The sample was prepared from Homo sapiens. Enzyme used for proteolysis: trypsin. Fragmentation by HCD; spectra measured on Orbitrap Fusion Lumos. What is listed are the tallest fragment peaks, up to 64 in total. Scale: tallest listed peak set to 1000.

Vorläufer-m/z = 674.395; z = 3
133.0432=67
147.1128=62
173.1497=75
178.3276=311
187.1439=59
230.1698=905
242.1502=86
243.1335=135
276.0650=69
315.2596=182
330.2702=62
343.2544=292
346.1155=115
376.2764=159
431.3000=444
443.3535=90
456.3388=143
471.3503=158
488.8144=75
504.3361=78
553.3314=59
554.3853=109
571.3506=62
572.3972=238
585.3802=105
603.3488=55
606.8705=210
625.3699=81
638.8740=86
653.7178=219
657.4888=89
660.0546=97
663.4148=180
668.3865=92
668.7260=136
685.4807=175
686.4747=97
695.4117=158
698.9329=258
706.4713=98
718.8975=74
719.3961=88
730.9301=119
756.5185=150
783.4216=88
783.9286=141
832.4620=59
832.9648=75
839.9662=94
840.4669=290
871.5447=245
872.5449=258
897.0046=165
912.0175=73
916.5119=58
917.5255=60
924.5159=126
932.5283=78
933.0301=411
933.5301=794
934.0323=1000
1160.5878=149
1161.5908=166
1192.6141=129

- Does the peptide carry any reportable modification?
  Yes. To report: a TMT 6/10/11-plex tag on the N-terminus, a TMT 6/10/11-plex tag on K9 and a TMT 6/10/11-plex tag on K11.

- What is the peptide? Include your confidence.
  [+229.1629]-LLETTEEDK[+229.1629]QK[+229.1629]
How sure: 0.99

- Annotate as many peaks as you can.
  {"tag ion": 230.1698, "a1": 315.2596, "b1": 343.2544, "y1": 376.2764, "y3^2": 431.3000, "b2": 456.3388, "y4^2": 488.8144, "y2": 504.3361, "y5^2": 553.3314, "b3": 585.3802, "y7^2": 668.3865, "p-17^3": 668.7260, "y8^2": 718.8975, "y8^2+i": 719.3961, "y9^2": 783.4216, "y9^2+i": 783.9286, "y10^2": 839.9662, "b6": 916.5119, "b8": 1160.5878, "b8+i": 1161.5908}

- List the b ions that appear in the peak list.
  b1, b2, b3, b6 and b8.

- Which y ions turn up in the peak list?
  y1, y2, y3, y4, y5, y7, y8, y9 and y10.

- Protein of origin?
  tRNA methyltransferase 10 homolog C (TRMT10C, Q7L0Y3), residues 165 to 175.